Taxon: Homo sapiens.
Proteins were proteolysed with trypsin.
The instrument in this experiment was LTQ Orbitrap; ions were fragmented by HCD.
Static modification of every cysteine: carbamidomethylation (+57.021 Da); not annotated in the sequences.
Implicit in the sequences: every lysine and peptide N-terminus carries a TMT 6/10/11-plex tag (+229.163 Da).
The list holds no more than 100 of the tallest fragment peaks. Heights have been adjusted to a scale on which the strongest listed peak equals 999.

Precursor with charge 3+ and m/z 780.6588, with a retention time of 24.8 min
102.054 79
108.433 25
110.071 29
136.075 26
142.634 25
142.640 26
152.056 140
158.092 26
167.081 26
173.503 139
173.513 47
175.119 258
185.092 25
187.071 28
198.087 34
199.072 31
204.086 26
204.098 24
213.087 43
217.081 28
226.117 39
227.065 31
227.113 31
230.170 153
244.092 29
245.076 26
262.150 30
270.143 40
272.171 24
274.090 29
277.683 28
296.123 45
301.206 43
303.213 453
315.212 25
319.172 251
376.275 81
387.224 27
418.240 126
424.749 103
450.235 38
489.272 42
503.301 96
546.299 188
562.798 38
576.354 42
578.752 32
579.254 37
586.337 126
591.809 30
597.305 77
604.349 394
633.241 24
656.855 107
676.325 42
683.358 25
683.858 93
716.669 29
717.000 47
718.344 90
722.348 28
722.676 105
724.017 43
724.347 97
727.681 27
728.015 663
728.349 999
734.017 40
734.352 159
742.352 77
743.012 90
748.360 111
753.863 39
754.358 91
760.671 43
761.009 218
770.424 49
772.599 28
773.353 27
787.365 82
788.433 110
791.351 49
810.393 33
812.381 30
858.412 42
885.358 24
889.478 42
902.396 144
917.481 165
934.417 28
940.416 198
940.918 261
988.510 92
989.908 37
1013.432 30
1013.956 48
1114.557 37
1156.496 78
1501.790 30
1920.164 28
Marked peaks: b4 = 604.349, y1 = 175.119, y3 = 319.172, y6 = 546.299, b7 = 917.481, whole tag = 230.170, y10-H3PO4 = 902.396, y4 = 418.240, b4-H2O = 586.337, b6 = 788.433, b3 = 503.301, b8 = 988.510, y8 = 718.344, y9-H3PO4 = 787.365, imm(E) = 102.054, b6-H2O = 770.424, a7 = 889.478, y5 = 489.272, a4 = 576.354, b10-H3PO4 = 1114.557, y2 = 262.150, internal DGA = 244.092, y1-NH3 = 158.092, y9 = 885.358
ID: SVSTPSEAGS(+79.97)QDS(+79.97)GDGAVGSR (99%)
Chemical formula: C83[13C]4H145N26[15N]O44P2 | Monoisotopic mass: 2338.9518 Da | Precursor error: +1.2 ppm | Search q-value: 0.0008 | Protein match: Cytoplasmic dynein 1 intermediate chain 2 (DYNC1I2, Q13409) | Observed mass: 2338.955 Da | Order taken from the database: S1-S3, P5-S6, G9-D12, G14-D15